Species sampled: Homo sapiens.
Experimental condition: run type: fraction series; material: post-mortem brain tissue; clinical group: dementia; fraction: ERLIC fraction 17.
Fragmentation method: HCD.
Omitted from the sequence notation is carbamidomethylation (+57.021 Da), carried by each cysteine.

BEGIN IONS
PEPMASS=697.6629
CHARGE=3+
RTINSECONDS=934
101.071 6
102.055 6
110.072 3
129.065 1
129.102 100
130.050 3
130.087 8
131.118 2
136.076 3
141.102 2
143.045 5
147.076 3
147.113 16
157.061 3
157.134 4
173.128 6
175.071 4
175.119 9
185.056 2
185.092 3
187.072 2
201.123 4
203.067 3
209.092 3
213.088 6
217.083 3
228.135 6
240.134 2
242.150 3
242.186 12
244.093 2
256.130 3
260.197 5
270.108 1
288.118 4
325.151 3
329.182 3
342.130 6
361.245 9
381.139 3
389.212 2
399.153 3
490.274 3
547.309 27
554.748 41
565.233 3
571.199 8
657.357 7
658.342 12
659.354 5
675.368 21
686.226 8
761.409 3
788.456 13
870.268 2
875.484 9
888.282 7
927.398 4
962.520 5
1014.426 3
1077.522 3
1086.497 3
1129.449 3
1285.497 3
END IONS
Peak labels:
101.071 imm(Q)
102.055 imm(E)
129.102 y1-18
130.087 y1-17
147.113 y1
242.186 b2
260.197 y2
270.108 int(GET-18)
288.118 int(GET)
329.182 y6-18^2
342.130 int(PDE)
361.245 y3
547.309 y5
565.233 b10^2
571.199 int(PDEND)
657.357 y6-18
658.342 y6-17
675.368 y6
686.226 int(PDENDD)
788.456 y7
875.484 y8
927.398 b8
962.520 y9
1014.426 b9
1077.522 y10
1129.449 b10
1285.497 b12-18
Putative peptide: IKPDENDDSDSSLQGETLK
Certainty: 0.99
Cleavages seen: 11 of 18
Protein match: Probable E3 ubiquitin-protein ligase HECTD4 (HECTD4, Q9Y4D8)
Residues the ladder does not order: I1-K2, P3-D8, G15-E16